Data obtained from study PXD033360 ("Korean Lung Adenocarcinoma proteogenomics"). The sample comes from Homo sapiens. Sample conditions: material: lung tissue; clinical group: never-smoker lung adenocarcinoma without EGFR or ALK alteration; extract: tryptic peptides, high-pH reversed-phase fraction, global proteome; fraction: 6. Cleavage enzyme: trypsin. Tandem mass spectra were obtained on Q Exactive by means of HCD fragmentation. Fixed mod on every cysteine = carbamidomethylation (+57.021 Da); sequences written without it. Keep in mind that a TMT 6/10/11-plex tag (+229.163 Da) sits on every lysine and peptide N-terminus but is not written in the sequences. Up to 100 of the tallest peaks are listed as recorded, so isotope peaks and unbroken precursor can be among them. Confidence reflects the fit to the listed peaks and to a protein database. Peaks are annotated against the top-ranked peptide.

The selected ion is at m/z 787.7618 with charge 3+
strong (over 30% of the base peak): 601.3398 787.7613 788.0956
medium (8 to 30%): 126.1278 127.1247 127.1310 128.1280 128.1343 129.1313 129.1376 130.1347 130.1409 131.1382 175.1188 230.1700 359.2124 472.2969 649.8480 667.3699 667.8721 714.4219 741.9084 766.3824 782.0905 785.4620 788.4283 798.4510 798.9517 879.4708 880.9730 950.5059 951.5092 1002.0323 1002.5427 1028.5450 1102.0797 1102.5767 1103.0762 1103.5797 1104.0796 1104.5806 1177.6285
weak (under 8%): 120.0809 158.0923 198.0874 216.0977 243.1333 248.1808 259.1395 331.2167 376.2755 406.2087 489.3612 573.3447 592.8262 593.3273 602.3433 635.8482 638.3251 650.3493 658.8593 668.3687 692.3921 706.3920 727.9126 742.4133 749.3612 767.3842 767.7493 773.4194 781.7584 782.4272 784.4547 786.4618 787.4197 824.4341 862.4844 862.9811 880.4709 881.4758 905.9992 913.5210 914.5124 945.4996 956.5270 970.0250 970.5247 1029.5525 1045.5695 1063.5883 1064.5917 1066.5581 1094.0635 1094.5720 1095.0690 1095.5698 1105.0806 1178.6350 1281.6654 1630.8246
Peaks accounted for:
y1: 175.1188
y5: 638.3251
y6: 766.3824
y7: 879.4708
y8: 950.5059
y9: 1063.5883
y10: 1177.6285
y11(2+): 667.3699
y14(2+): 824.4341
y15(2+): 880.9730
y16(2+): 945.4996
y17(2+): 1002.0323
b1: 359.2124
b2: 472.2969
b3: 601.3398
b4: 714.4219
b5: 785.4620
b6: 913.5210
b7: 1028.5450
b8(2+): 592.8262
b9(2+): 649.8480
b10(2+): 706.3920
b11(2+): 741.9084
b12(2+): 798.4510
b13(2+): 862.4844
b14(2+): 905.9992
b15(2+): 970.0250
y1-NH3: 158.0923
y2-NH3: 259.1395
y3-NH3: 406.2087
y6-NH3: 749.3612
y9-H2O: 1045.5695
y11-NH3(2+): 658.8593
y14-NH3: 1630.8246
b9-NH3: 1281.6654
a1: 331.2167
a3: 573.3447
prec-H2O(3+): 781.7584
prec(3+): 787.7613
internal QS-H2O: 198.0874
internal QS: 216.0977
internal LE: 243.1333
immonium F: 120.0809
intact tag: 230.1700
tag reporter: 126.1278
tag reporter: 127.1247
tag reporter: 127.1310
tag reporter: 128.1280
tag reporter: 128.1343
tag reporter: 129.1313
tag reporter: 129.1376
tag reporter: 130.1347
tag reporter: 130.1409
tag reporter: 131.1382
b8(2+) isotope: 593.3273
b3 isotope: 602.3433
b9(2+) isotope: 650.3493
y11(2+) isotope: 667.8721
y11(2+) 2nd isotope: 668.3687
b11(2+) isotope: 742.4133
y6 isotope: 767.3842
prec-H2O(3+) isotope: 782.0905
prec-H2O(3+) 2nd isotope: 782.4272
b5 isotope: 786.4618
prec(3+) isotope: 788.0956
prec(3+) 2nd isotope: 788.4283
b12(2+) isotope: 798.9517
b13(2+) isotope: 862.9811
y7 isotope: 880.4709
y15(2+) isotope: 881.4758
y8 isotope: 951.5092
b15(2+) isotope: 970.5247
y17(2+) isotope: 1002.5427
b7 isotope: 1029.5525
y9 isotope: 1064.5917
y10 isotope: 1178.6350
Match: ELEIAQDRNIAIQSQFTR 0.99
PTMs: only the fixed ones | Molecular formula: C99[13C]4H170N29[15N]O33 | Monoisotopic mass: 2360.2651 Da | Bonds covered: 16 of 17 | Source protein: Nucleoprotein TPR (TPR, P12270) | Protein positions: 98-115 | Observed mass: 2360.264 Da | Residues whose order the peaks leave open: F16-T17